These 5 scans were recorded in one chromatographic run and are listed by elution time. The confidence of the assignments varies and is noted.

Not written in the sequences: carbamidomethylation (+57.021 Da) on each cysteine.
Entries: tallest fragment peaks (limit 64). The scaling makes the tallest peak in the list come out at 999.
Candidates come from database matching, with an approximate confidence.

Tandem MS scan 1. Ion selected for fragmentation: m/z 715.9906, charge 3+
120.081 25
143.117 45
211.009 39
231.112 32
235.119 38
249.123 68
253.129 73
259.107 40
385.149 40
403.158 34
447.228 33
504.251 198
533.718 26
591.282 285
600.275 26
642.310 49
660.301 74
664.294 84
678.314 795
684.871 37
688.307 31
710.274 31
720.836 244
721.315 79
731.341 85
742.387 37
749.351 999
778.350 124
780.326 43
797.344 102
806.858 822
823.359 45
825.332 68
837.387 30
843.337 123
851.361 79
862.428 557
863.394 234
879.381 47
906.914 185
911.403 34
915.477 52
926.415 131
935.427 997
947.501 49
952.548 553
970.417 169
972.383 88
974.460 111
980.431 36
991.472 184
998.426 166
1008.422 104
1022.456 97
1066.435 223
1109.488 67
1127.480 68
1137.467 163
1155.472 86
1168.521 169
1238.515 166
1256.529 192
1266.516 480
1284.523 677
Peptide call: EFGSIGDIENAEIASSGGQSR plus a sodium ion in place of a proton (+21.982 Da), site not determined
Estimated confidence: strong
Peaks accounted for:
120.081 25 immonium F
143.117 45 ?
211.009 39 ?
231.112 32 ?
235.119 38 ?
249.123 68 a2
253.129 73 ?
259.107 40 b2-H2O
385.149 40 ?
403.158 34 b4-H2O
447.228 33 y4
504.251 198 y5
533.718 26 ?
591.282 285 b6
600.275 26 ?
642.310 49 ?
660.301 74 y7-H2O
664.294 84 y13^2
678.314 795 y7
684.871 37 ?
688.307 31 ?
710.274 31 ?
720.836 244 y14^2
721.315 79 ?
731.341 85 y8-H2O
742.387 37 ?
749.351 999 y8
778.350 124 y15^2
780.326 43 ?
797.344 102 ?
806.858 822 y16^2
823.359 45 ?
825.332 68 ?
837.387 30 ?
843.337 123 ?
851.361 79 ?
862.428 557 y9
863.394 234 y17^2
879.381 47 ?
906.914 185 y18^2
911.403 34 ?
915.477 52 ?
926.415 131 y19-H2O^2
935.427 997 y19^2
947.501 49 ?
952.548 553 ?
970.417 169 b9
972.383 88 ?
974.460 111 y10-NH3
980.431 36 ?
991.472 184 y10
998.426 166 ?
1008.422 104 ?
1022.456 97 ?
1066.435 223 b10-H2O
1109.488 67 ?
1127.480 68 ?
1137.467 163 b11-H2O
1155.472 86 b11
1168.521 169 ?
1238.515 166 ?
1256.529 192 a12
1266.516 480 b12-H2O
1284.523 677 b12

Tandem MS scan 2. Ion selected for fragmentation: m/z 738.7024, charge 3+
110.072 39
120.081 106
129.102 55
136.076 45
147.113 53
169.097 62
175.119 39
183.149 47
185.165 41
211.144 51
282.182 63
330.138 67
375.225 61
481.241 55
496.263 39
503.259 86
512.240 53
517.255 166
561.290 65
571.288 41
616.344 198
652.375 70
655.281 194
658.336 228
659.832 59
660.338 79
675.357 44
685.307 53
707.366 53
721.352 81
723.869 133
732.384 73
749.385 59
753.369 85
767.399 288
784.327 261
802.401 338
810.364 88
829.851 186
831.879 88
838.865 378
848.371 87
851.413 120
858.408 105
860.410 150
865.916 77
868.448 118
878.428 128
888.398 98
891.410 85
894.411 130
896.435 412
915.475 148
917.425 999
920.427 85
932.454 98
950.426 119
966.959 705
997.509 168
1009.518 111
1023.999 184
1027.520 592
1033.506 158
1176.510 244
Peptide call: APLVN(deam)DVADVEREFPGELDK
Estimated confidence: moderate
Peaks accounted for:
110.072 39 ?
120.081 106 immonium F
129.102 55 y1-H2O
136.076 45 ?
147.113 53 y1
169.097 62 b2
175.119 39 ?
183.149 47 ?
185.165 41 ?
211.144 51 ?
282.182 63 b3
330.138 67 ?
375.225 61 y3
481.241 55 ?
496.263 39 ?
503.259 86 ?
512.240 53 ?
517.255 166 ?
561.290 65 y5
571.288 41 ?
616.344 198 ?
652.375 70 ?
655.281 194 ?
658.336 228 y6
659.832 59 y11^2
660.338 79 y11^2 isotope
675.357 44 ?
685.307 53 ?
707.366 53 ?
721.352 81 ?
723.869 133 ?
732.384 73 ?
749.385 59 ?
753.369 85 ?
767.399 288 ?
784.327 261 ?
802.401 338 y14^2
810.364 88 ?
829.851 186 ?
831.879 88 ?
838.865 378 ?
848.371 87 ?
851.413 120 y15-NH3^2
858.408 105 ?
860.410 150 ?
865.916 77 ?
868.448 118 ?
878.428 128 b9-H2O
888.398 98 ?
891.410 85 ?
894.411 130 ?
896.435 412 b9
915.475 148 ?
917.425 999 y16^2
920.427 85 b17^2
932.454 98 ?
950.426 119 ?
966.959 705 y17^2
997.509 168 ?
1009.518 111 ?
1023.999 184 ?
1027.520 592 ?
1033.506 158 ?
1176.510 244 ?

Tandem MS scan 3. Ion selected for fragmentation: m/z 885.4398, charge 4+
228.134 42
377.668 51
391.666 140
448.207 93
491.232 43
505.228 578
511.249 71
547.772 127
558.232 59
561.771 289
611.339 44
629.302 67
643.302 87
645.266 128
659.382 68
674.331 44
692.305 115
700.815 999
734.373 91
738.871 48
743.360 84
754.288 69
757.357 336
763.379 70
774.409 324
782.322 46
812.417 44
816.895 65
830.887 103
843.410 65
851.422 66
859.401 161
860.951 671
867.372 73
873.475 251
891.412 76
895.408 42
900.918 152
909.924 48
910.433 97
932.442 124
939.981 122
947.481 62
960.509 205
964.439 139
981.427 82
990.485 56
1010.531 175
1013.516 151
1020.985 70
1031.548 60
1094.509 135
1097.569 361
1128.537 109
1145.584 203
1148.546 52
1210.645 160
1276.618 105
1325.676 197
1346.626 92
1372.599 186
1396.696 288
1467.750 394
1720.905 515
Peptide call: M(ox)NS(-h2o)QVSHLNLYDLFGTPGVAADISHVNTNAQVK
Estimated confidence: weak
Competing matches: M(ox)NSQVS(-h2o)HLNLYDLFGTPGVAADISHVNTNAQVK (very weak)
These differ only in where the modification sits.
Peaks accounted for, taking the likeliest candidate:
228.134 42 internal QV
377.668 51 ?
391.666 140 b7^2
448.207 93 b8^2
491.232 43 ?
505.228 578 b9^2
511.249 71 internal PGVAAD
547.772 127 ?
558.232 59 b5
561.771 289 b10^2
611.339 44 ?
629.302 67 ?
643.302 87 b11^2
645.266 128 b6
659.382 68 ?
674.331 44 ?
692.305 115 b12-NH3^2
700.815 999 b12^2
734.373 91 y14^2
738.871 48 ?
743.360 84 ?
754.288 69 ?
757.357 336 b13^2
763.379 70 ?
774.409 324 y7
782.322 46 b7
812.417 44 y16^2
816.895 65 ?
830.887 103 b14^2
843.410 65 ?
851.422 66 ?
859.401 161 b15^2
860.951 671 y17^2
867.372 73 ?
873.475 251 y8
891.412 76 ?
895.408 42 b8
900.918 152 b16-H2O^2
909.924 48 b16^2
910.433 97 b16^2 isotope
932.442 124 ?
939.981 122 y19^2
947.481 62 ?
960.509 205 ?
964.439 139 ?
981.427 82 ?
990.485 56 ?
1010.531 175 y9
1013.516 151 y20^2
1020.985 70 ?
1031.548 60 ?
1094.509 135 ?
1097.569 361 y10
1128.537 109 ?
1145.584 203 ?
1148.546 52 ?
1210.645 160 y11
1276.618 105 ?
1325.676 197 y12
1346.626 92 ?
1372.599 186 ?
1396.696 288 y13
1467.750 394 y14
1720.905 515 y17

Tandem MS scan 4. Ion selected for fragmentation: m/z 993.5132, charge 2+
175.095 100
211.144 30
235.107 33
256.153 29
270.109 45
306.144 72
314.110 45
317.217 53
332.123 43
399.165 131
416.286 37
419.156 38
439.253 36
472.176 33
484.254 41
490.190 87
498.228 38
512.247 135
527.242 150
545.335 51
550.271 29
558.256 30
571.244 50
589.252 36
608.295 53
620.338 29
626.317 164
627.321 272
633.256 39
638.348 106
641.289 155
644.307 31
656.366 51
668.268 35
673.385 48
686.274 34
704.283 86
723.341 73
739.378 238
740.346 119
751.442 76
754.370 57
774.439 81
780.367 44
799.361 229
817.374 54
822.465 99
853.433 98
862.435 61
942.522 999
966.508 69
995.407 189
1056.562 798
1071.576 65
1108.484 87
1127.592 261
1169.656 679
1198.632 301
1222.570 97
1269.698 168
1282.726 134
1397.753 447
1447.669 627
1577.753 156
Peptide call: ASEW(ox)VDIINPATQEVLGK
Estimated confidence: moderate
Peaks accounted for:
175.095 100 ?
211.144 30 ?
235.107 33 ?
256.153 29 ?
270.109 45 b3-H2O
306.144 72 ?
314.110 45 internal EW(ox)-H2O
317.217 53 y3
332.123 43 internal EW(ox)
399.165 131 ?
416.286 37 y4
419.156 38 internal SEW(ox)
439.253 36 ?
472.176 33 b4-H2O
484.254 41 ?
490.190 87 b4
498.228 38 ?
512.247 135 ?
527.242 150 internal PATQE
545.335 51 y5
550.271 29 ?
558.256 30 ?
571.244 50 b5-H2O
589.252 36 b5
608.295 53 ?
620.338 29 ?
626.317 164 ?
627.321 272 ?
633.256 39 ?
638.348 106 ?
641.289 155 ?
644.307 31 ?
656.366 51 y6-NH3
668.268 35 ?
673.385 48 y6
686.274 34 b6-H2O
704.283 86 b6
723.341 73 ?
739.378 238 ?
740.346 119 ?
751.442 76 ?
754.370 57 ?
774.439 81 y7
780.367 44 ?
799.361 229 b7-H2O
817.374 54 b7
822.465 99 ?
853.433 98 ?
862.435 61 ?
942.522 999 y9
966.508 69 ?
995.407 189 ?
1056.562 798 y10
1071.576 65 ?
1108.484 87 ?
1127.592 261 ?
1169.656 679 y11
1198.632 301 ?
1222.570 97 ?
1269.698 168 ?
1282.726 134 y12
1397.753 447 y13
1447.669 627 ?
1577.753 156 ?

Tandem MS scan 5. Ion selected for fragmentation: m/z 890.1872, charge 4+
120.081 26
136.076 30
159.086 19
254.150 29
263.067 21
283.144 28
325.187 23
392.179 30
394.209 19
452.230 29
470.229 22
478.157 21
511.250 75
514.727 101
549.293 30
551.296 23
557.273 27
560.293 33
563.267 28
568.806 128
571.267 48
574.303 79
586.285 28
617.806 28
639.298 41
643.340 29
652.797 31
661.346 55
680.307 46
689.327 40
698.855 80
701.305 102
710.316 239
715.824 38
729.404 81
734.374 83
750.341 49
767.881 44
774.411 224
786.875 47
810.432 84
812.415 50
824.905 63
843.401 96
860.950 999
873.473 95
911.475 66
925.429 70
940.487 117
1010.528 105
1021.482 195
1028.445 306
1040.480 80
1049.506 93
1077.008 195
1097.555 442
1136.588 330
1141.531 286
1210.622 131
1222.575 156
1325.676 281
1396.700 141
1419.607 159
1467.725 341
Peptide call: M(ox)N(deam)SQVSHLNLYDLFGTPGVAADISHVNTNAQVK
Estimated confidence: strong
Peaks accounted for:
120.081 26 immonium F
136.076 30 immonium Y
159.086 19 ?
254.150 29 internal PGV
263.067 21 b2
283.144 28 ?
325.187 23 internal PGVA
392.179 30 internal LYD
394.209 19 ?
452.230 29 ?
470.229 22 ?
478.157 21 b4
511.250 75 internal PGVAAD
514.727 101 b9^2
549.293 30 y10^2
551.296 23 ?
557.273 27 ?
560.293 33 ?
563.267 28 ?
568.806 128 ?
571.267 48 b10^2
574.303 79 y17^3
586.285 28 ?
617.806 28 ?
639.298 41 ?
643.340 29 y6-NH3
652.797 31 b11^2
661.346 55 ?
680.307 46 ?
689.327 40 ?
698.855 80 y13^2
701.305 102 b12-H2O^2
710.316 239 b12^2
715.824 38 ?
729.404 81 ?
734.374 83 y14^2
750.341 49 ?
767.881 44 ?
774.411 224 y7
786.875 47 ?
810.432 84 ?
812.415 50 y16^2
824.905 63 ?
843.401 96 ?
860.950 999 y17^2
873.473 95 y8
911.475 66 y18^2
925.429 70 ?
940.487 117 ?
1010.528 105 y9
1021.482 195 ?
1028.445 306 b9
1040.480 80 ?
1049.506 93 ?
1077.008 195 ?
1097.555 442 y10
1136.588 330 ?
1141.531 286 b10
1210.622 131 ?
1222.575 156 b23-NH3^2
1325.676 281 y12
1396.700 141 y13
1419.607 159 b12
1467.725 341 ?

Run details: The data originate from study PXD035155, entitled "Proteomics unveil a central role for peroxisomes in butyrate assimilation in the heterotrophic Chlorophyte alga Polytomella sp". The sample analysed here came from Polytomella sp. SAG 198.80. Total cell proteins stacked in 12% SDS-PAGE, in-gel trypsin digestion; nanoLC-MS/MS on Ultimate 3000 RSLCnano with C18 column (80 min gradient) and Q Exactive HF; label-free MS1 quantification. Conditions of this sample: strain: SAG 198.80; material: cells; medium: HBP medium with butyrate (1 gC/L); time: exponential growth phase. The protease used was trypsin. Measurements were performed with Q Exactive HF as the instrument.